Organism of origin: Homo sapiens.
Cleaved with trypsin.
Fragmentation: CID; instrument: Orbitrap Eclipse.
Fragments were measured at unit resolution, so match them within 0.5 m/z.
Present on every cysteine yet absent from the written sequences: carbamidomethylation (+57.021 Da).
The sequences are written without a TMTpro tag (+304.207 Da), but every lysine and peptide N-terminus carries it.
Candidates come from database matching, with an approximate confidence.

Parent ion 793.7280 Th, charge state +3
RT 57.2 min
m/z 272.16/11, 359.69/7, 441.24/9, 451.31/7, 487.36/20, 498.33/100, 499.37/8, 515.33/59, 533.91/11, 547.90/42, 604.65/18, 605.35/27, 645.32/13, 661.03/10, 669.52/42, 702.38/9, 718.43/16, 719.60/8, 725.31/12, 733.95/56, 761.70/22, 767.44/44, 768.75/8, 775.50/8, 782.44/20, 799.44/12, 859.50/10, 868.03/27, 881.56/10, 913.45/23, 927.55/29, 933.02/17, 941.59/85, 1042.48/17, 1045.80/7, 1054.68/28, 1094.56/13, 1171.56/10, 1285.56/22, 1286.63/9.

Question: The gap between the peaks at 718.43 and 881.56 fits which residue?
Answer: Spacing 163.13 -> tyrosine (Y), residue mass 163.06.

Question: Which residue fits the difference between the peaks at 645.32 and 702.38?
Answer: The spacing comes out at 57.06. That corresponds to glycine (G), residue mass 57.02.

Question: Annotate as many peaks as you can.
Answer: [(272.16, "y2 +PR"), (498.33, "y4 +PE"), (645.32, "y5 +F"), (702.38, "y6 +G"), (799.44, "y7 +P"), (913.45, "y8 +N"), (1042.48, "y9 +E"), (1171.56, "y10 +E"), (1285.56, "y11 +N"), (605.35, "b2 +YH"), (718.43, "b3 +I"), (359.69, "b3++"), (881.56, "b4 +Y"), (441.24, "b4++"), (1094.56, "b6 +NV"), (547.90, "b6++"), (669.52, "b8++ +NE"), (733.95, "b9++ +E"), (868.03, "b12++ +NPG"), (941.59, "b13++ +F"), (1054.68, "b15++ +PE"), (725.31, "b9-NH3++ or b9-H2O++"), (499.37, "y4 iso1"), (719.60, "b3 iso1"), (1286.63, "y11 iso1")]

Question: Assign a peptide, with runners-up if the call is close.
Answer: YHIYNVNEENPGFPEPR
Certainty: 99%
Other candidates: none

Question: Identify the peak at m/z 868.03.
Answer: m/z: 868.03 | Ion: b12++ | Description: the first 12 residues (YHIYNVNEENPG), charge 2+

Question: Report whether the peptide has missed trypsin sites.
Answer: No missed sites.

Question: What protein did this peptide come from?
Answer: Rhodopsin kinase GRK1 (GRK1, Q15835), residues 277 to 293.

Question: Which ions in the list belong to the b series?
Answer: b2, b3, b4, b6, b8, b9, b12, b13 and b15.